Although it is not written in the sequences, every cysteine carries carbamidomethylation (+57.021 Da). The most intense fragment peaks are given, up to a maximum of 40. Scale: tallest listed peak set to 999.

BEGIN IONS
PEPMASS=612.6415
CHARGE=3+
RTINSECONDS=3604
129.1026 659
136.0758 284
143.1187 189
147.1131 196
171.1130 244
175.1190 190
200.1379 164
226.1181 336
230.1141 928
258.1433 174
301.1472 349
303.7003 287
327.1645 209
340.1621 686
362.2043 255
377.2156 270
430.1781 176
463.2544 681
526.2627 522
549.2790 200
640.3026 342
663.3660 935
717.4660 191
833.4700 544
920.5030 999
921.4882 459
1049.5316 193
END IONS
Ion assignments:
y1	147.1131
y3	362.2043
y4	463.2544
y6	663.3660
y8	833.4700
y9	920.5030
y10	1049.5316
b2	230.1141
b3	301.1472
b5	526.2627
b6	640.3026
y1-H2O	129.1026
y2-NH3	258.1433
int(GL-CO)	143.1187
int(GL)	171.1130
int(PQ)	226.1181
int(PQN)	340.1621
ID: TQAPQNFESGLSLTSQK (prob. 0.99)
Monoisotopic mass: 1834.9061 Da | Mass error: -1.9 ppm | Backbone bonds with an ion: 11 of 16

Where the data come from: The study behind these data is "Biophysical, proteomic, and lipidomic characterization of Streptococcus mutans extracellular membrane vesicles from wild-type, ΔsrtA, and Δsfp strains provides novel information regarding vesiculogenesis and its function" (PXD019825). Origin (species): Streptococcus mutans serotype C. Conditions of this sample: material: cytoplasmic membrane; medium: Terleckyj defined medium; genotype: sfp deletion. The peptides come from proteins digested with trypsin. Recorded on Q Exactive HF.